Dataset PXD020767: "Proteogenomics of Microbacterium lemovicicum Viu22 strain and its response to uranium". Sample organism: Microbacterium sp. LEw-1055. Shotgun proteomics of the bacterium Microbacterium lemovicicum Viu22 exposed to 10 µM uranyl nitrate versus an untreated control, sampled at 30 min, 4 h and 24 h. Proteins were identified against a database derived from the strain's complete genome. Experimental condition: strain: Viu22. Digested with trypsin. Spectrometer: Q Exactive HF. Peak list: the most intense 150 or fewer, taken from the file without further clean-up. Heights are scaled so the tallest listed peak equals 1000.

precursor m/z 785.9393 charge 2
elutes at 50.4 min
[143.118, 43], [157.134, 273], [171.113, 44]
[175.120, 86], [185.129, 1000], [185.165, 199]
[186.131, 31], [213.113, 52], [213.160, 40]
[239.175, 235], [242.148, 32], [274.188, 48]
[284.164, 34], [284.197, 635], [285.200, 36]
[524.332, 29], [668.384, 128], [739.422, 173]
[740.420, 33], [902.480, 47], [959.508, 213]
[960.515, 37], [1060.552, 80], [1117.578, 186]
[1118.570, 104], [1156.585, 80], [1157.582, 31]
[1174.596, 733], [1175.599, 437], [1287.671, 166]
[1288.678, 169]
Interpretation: IAVIGGTGYAGSHIVR (99%)
Mods: none; Formula: C70H115N21O20; Precursor error: +0.8 ppm; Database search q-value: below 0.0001; Order taken from the database: I1-A2, G11-S12, H13-I14
Assigned peaks:
m/z 185.129: b2
m/z 1174.596: y12
m/z 284.197: b3
m/z 1175.599: y12 M+1
m/z 157.134: a2
m/z 959.508: y9
m/z 185.165: int. VI-CO
m/z 1117.578: y11
m/z 739.422: y7
m/z 668.384: y6
m/z 175.120: y1
m/z 1060.552: y10
m/z 1156.585: y12-H2O
m/z 274.188: y2
m/z 902.480: y8
m/z 171.113: int. AV
m/z 143.118: int. AV-CO
m/z 213.160: int. VI
m/z 960.515: y9 M+1
m/z 285.200: b3 M+1
m/z 740.420: y7 M+1
m/z 186.131: b2 M+1
m/z 1157.582: y12-H2O M+1
m/z 524.332: y4